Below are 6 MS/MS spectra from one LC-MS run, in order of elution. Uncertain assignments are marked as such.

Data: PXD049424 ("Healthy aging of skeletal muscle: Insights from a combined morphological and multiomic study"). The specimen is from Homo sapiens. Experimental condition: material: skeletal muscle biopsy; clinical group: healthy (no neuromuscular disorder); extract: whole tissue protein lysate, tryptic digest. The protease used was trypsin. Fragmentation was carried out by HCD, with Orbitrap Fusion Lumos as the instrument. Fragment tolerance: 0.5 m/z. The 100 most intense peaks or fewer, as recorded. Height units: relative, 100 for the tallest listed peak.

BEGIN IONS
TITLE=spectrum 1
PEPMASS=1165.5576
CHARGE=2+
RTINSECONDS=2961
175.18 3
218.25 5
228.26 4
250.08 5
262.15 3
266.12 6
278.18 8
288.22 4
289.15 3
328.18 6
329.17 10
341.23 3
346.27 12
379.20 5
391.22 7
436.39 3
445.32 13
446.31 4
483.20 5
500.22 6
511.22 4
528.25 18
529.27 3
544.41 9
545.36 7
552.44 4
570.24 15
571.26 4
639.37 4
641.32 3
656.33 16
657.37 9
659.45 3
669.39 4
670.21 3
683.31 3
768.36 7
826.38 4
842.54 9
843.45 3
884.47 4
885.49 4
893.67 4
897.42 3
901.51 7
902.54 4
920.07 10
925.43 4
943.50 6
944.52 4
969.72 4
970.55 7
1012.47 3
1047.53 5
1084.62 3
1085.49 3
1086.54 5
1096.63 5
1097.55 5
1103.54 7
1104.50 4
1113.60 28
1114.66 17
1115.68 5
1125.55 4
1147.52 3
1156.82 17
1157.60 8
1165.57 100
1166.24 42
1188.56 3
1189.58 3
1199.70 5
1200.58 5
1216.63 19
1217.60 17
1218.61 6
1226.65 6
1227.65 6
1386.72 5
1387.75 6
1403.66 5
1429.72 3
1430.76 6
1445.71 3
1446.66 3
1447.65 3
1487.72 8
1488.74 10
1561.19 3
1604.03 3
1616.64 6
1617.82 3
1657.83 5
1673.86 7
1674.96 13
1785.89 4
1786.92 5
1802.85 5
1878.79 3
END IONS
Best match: NYLHQWTC[Carbamidomethyl]LPDQN[Deamidated]DVVQAK, probability 0.70 / NYLHQWTC[Carbamidomethyl]LPDQNDVVQAK picked at isotope +1, probability 0.10 / NYLHQWTC[Carbamidomethyl]LPDQ[Deamidated]NDVVQAK, probability 0.10
Species: Homo sapiens
What each peak is, taking the likeliest candidate: y2 at 218.25, y3 at 346.27, y4 at 445.32, y5 at 544.41, y6 at 659.45, y8 at 902.54, y11 at 1227.65, y12 at 1387.75, y13 at 1488.74, y14 at 1674.96, y15 at 1802.85, y16++ at 970.55, b2 at 278.18, b3 at 391.22, b4 at 528.25, b5 at 656.33, b6 at 842.54, b7 at 943.50, b8 at 1103.54, b9 at 1216.63, b14 at 1786.92, y3-H2O at 328.18, y8-H2O at 884.47, y10-H2O at 1096.63, y14-NH3 at 1657.83, y15-NH3 at 1785.89, b4-NH3 at 511.22, b5-NH3 at 639.37, b7-H2O at 925.43, b8-NH3 at 1086.54, a2 at 250.08, precursor-H2O++ at 1156.82, y4 13C at 446.31, b4 13C at 529.27, b5 13C at 657.37, b6 13C at 843.45, b7 13C at 944.52, b8 13C at 1104.50, b9 13C at 1217.60

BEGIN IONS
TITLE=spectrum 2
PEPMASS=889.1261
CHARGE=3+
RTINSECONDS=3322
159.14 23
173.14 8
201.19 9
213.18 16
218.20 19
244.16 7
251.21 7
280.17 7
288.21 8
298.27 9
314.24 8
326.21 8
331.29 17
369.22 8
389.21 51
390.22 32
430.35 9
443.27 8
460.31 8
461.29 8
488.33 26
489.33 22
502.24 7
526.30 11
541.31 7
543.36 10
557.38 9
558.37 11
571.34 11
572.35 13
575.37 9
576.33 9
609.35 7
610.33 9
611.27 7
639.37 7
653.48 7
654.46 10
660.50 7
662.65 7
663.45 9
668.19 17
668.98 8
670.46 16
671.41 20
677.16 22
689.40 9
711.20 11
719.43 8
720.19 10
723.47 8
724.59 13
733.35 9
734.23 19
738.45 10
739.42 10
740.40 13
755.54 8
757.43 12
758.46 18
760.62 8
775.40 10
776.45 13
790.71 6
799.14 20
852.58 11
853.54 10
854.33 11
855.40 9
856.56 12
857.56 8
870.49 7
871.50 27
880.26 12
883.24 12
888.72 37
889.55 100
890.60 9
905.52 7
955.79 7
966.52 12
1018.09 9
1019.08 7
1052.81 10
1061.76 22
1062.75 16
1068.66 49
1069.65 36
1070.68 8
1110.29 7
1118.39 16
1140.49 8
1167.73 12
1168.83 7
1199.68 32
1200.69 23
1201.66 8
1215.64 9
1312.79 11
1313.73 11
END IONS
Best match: EAWDKDKTQIHIMPDTPDIVLAK picked at isotope +1, probability 0.75 / EAWDKDKTQ[Deamidated]IHIMPDTPDIVLAK, probability 0.05
Species: Homo sapiens
What each peak is, taking the likeliest candidate: y2 at 218.20, y3 at 331.29, y4 at 430.35, y5 at 543.36, y7 at 755.54, y8 at 856.56, y10 at 1068.66, y11 at 1199.68, y12 at 1312.79, y18++ at 1018.09, b4 at 502.24, b10 at 1215.64, b11++ at 677.16, b12++ at 733.35, b13++ at 799.14, b16++ at 955.79, b18++ at 1061.76, b19++ at 1118.39, b20++ at 1167.73, y3-NH3 at 314.24, y7-NH3 at 738.45, b3-H2O at 369.22, b12-H2O++ at 724.59, a2 at 173.14, b2 or y2-NH3 at 201.19, W immonium at 159.14, y8 13C at 857.56, y10 13C at 1069.65, y11 13C at 1200.69, y12 13C at 1313.73

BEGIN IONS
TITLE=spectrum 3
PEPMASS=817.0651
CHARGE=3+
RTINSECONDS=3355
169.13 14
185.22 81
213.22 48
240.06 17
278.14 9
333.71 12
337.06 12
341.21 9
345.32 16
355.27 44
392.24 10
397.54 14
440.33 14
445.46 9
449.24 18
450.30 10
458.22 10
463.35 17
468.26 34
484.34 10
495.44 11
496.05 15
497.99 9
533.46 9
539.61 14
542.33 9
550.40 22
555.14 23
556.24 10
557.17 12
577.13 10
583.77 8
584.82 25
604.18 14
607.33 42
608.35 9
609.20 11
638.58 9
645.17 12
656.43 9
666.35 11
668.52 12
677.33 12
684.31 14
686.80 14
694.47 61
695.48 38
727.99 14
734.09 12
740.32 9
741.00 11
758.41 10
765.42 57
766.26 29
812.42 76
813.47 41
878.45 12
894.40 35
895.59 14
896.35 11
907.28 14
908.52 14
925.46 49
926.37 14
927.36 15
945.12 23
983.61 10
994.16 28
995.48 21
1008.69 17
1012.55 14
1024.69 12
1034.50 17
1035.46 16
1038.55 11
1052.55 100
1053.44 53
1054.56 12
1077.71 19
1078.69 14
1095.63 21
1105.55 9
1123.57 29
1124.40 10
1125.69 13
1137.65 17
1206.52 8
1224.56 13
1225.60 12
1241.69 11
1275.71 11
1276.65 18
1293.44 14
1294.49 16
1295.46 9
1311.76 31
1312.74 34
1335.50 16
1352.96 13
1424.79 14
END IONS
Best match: VIPAADLSEQISTAGTEASGTGNMK picked at isotope +1, probability 0.75 / VIPAADLSEQ[Deamidated]ISTAGTEASGTGNMK, probability 0.10
What each peak is, taking the likeliest candidate: y2 at 278.14, y3 at 392.24, y4 at 449.24, y5 at 550.40, y6 at 607.33, y7 at 694.47, y8 at 765.42, y9 at 894.40, y10 at 995.48, y11 at 1052.55, y12 at 1123.57, y14 at 1311.76, y14++ at 656.43, y15 at 1424.79, b2 at 213.22, b10 at 1024.69, b11 at 1137.65, y7-NH3 at 677.33, a2 at 185.22, y21++ or y11-H2O at 1034.50, y13 or b12 at 1224.56, y6 13C at 608.35, y8 13C at 766.26, y9 13C at 895.59, y11 13C at 1053.44, y12 13C at 1124.40

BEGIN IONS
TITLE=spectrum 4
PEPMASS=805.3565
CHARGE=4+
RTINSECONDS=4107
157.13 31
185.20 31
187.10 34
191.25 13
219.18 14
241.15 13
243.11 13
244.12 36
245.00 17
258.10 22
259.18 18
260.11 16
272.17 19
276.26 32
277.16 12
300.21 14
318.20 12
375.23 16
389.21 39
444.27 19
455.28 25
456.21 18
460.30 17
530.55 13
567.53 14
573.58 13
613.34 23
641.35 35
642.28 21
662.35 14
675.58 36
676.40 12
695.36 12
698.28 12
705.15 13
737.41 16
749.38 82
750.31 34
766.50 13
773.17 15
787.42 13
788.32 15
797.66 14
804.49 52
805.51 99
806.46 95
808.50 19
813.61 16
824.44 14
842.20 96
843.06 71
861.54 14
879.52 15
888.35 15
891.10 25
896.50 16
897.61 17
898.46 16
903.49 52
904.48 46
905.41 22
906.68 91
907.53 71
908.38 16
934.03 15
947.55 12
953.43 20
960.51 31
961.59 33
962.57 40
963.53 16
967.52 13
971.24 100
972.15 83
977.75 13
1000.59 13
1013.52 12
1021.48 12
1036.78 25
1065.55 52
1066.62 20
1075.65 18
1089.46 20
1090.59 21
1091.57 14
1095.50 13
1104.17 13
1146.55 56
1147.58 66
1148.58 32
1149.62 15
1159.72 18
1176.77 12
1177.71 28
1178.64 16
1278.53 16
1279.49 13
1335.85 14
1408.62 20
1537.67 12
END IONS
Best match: unassigned

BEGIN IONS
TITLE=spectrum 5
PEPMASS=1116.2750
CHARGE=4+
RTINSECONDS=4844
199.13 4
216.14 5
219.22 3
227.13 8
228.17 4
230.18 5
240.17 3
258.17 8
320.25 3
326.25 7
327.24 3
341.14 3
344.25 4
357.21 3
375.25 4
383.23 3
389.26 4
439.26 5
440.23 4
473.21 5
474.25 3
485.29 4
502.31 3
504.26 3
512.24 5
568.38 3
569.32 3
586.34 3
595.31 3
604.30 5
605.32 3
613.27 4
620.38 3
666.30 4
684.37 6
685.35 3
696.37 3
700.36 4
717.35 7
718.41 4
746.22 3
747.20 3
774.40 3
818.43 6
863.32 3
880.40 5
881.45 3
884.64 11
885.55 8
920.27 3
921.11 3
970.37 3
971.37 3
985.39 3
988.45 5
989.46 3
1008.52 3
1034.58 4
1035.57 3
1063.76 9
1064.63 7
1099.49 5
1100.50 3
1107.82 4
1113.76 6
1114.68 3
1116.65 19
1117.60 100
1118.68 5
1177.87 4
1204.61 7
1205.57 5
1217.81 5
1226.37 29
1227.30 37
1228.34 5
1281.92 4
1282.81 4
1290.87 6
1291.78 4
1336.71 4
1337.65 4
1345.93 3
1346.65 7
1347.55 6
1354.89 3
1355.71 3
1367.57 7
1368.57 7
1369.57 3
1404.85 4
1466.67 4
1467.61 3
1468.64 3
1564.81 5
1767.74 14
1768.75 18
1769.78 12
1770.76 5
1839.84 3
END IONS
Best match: no peptide assigned

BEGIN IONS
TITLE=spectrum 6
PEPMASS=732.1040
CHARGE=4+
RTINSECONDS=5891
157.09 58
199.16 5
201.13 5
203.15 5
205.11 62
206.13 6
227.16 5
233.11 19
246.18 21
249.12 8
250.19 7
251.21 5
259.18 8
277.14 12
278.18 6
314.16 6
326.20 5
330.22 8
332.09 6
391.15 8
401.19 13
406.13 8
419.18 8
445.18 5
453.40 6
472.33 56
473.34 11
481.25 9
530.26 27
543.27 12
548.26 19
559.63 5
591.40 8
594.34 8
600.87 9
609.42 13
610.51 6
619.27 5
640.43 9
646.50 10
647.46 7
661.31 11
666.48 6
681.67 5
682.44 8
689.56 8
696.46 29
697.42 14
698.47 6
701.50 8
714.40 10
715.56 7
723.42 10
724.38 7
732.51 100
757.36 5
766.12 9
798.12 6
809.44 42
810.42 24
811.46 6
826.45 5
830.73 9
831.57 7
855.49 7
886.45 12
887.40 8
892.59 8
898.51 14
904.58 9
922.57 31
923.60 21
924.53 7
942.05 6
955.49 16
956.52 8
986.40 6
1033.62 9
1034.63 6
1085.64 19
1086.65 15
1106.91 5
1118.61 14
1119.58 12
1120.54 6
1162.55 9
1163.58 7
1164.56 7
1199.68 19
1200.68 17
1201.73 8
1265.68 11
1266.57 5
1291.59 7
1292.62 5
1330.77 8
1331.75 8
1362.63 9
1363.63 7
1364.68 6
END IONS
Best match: TMETLHLEYFEEAMN[Deamidated]YLLSHPEVK, probability 0.75 / TMETLHLEYFEEAMNYLLSHPEVK picked at isotope +1, probability 0.10
Species: Homo sapiens
What each peak is, taking the likeliest candidate: y2 at 246.18, y4 at 472.33, y5 at 609.42, y6 at 696.46, y7 at 809.44, y8 at 922.57, y9 at 1085.64, y10 at 1200.68, y10++ at 600.87, y11++ at 666.48, b2 at 233.11, b7 at 826.45, b8 at 955.49, b9 at 1118.61, b10 at 1265.68, b13++ at 798.12, y5-H2O at 591.40, b4-H2O at 445.18, a2 at 205.11, y15++ or y8-H2O at 904.58, y4 13C at 473.34, y5 13C at 610.51, y6 13C at 697.42, y7 13C at 810.42, y8 13C at 923.60, b8 13C at 956.52, y9 13C at 1086.65, b9 13C at 1119.58, y10 13C at 1201.73, b10 13C at 1266.57